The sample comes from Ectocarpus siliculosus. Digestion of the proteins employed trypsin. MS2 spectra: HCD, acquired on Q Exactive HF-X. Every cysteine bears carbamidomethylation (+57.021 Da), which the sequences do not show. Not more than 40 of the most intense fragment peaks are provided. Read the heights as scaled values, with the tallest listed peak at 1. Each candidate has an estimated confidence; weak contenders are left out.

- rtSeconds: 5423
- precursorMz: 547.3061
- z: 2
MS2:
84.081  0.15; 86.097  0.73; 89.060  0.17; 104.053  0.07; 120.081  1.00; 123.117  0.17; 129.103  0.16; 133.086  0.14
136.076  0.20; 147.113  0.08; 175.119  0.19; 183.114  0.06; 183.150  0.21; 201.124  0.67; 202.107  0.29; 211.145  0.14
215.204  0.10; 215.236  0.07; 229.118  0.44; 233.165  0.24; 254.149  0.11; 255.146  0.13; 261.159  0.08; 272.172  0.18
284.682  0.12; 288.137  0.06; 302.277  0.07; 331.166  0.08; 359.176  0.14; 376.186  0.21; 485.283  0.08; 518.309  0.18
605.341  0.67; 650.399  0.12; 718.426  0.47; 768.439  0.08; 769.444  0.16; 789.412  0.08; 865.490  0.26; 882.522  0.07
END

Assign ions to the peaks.
mz,ion
175.119,y(1)
272.172,y(2)
518.309,y(4)
605.341,y(5)
718.426,y(6)
865.490,y(7)
229.118,b(2)
376.186,b(3)
255.146,y(2)-NH3
201.124,a(2)
233.165,int. LF-CO
261.159,int. LF
86.097,immonium L/I
120.081,immonium F

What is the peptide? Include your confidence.
DLFLSFVPR - near certain, 99%